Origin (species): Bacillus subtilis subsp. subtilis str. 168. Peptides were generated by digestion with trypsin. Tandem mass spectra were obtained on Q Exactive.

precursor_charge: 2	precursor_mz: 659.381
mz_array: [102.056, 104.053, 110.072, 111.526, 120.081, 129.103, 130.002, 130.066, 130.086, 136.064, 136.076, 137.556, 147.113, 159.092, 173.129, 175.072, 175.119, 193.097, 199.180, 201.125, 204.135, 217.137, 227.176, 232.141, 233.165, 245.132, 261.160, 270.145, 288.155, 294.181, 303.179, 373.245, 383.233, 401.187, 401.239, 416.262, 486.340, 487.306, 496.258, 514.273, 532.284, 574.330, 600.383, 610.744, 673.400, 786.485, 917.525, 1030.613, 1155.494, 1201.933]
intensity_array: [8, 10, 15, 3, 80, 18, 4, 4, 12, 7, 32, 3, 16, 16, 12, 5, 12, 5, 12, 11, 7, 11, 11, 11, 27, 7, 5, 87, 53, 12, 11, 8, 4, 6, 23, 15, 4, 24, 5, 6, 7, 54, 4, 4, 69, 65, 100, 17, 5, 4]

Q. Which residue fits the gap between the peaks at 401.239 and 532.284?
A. With a residue mass of 131.040, methionine (M) matches the gap of 131.045.

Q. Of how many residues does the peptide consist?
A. 13 residues long.

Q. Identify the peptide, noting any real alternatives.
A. {"SSLIMLVSALAGR": "99%"}

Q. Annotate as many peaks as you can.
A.
m/z 917.525: y9
m/z 270.145: b3-18
m/z 673.400: y7
m/z 786.485: y8
m/z 574.330: y6
m/z 288.155: b3
m/z 487.306: y5
m/z 401.239: b4
m/z 1030.613: y10
m/z 416.262: y4
m/z 173.129: int SL-28
m/z 175.119: y1
m/z 199.180: int LI-28
m/z 232.141: y2
m/z 201.125: int SL
m/z 303.179: y3
m/z 227.176: int LI
m/z 217.137: int IM-28
m/z 104.053: imm. M
m/z 373.245: a4
m/z 245.132: int IM
m/z 532.284: b5
m/z 514.273: b5-18
m/z 175.072: b2
m/z 383.233: b4-18

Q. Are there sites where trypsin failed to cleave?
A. No missed sites.

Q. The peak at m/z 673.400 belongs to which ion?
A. The m/z 673.400 peak is y7, meaning the last 7 residues (VSALAGR), charge 1+.

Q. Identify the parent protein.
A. S-adenosylmethionine:tRNA ribosyltransferase-isomerase (queA, O32054), residues 303 to 315.